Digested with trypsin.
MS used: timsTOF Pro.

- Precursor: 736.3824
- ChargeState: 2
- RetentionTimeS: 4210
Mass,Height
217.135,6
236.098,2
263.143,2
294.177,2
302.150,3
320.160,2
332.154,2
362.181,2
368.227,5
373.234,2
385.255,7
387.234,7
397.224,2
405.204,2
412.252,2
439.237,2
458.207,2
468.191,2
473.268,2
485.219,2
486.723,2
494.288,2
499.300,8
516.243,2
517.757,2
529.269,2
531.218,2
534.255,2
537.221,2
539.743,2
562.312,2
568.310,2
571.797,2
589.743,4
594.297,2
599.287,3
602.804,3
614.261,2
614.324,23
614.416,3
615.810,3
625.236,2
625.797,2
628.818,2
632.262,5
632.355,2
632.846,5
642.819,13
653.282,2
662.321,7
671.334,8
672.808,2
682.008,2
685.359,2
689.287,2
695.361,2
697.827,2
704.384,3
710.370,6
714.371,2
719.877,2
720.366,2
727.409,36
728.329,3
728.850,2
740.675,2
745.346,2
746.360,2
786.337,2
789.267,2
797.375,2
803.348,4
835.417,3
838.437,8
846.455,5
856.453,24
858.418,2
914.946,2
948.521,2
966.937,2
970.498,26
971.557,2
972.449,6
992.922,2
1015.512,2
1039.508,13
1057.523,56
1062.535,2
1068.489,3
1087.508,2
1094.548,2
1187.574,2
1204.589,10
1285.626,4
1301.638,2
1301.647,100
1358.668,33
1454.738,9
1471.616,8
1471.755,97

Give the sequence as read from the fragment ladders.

The precursor at m/z 736.3824 with charge 2+ has a neutral mass of 1470.750 Da.

y ions in order from the C-terminus, measured from water plus a proton (19.018):
y? 385.255: +366.237 = a gap, not read here
y? 499.300: +114.045 = N
y? 614.324: +115.024 = D
y? 727.409: +113.085 = L/I
y? 856.453: +129.044 = E
y? 970.498: +114.045 = N
y? 1057.523: +87.025 = S
y? 1204.589: +147.066 = F
y? 1301.647: +97.058 = P
y? 1358.668: +57.021 = G
MH+ exceeds the last y ion by 113.09, corresponding to L/I

Series: b; read from: N-terminus; start: a proton (1.007):
b? 745.346: +744.339 = a gap, not read here
b? 1087.508: +342.162 = perhaps R + W (order unknown)
End of the b ladder to MH+ - H2O: 366.24 = a gap, not read here

Result: LGPFSNELDN(366.237 Da), incomplete where a mass is shown. Leu and Ile weigh the same, so both are written L.

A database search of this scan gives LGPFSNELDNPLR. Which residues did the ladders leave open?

PLR weighs 366.238, for the gap of 366.237.
Calculated mass 1470.747 Da; observed 1470.750 Da.

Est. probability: 99%
Explained peaks: 302.150 is GPF internal, 368.227 is y3-NH3, 385.255 is y3, 397.224 is b4-H2O, 499.300 is y4, 529.269 is y9²⁺, 594.297 is y10-NH3²⁺, 599.287 is b6-NH3, 602.804 is y10²⁺, 614.324 is y5, 642.819 is y11-NH3²⁺, 671.334 is y12-NH3²⁺, 710.370 is y6-NH3, 727.409 is y6, 728.329 is b7-NH3, 745.346 is b7, 838.437 is y7-H2O, 856.453 is y7, 970.498 is y8, 1039.508 is y9-H2O, 1057.523 is y9, 1087.508 is b10, 1187.574 is y10-NH3, 1204.589 is y10, 1301.647 is y11, 1358.668 is y12, 1471.755 is prec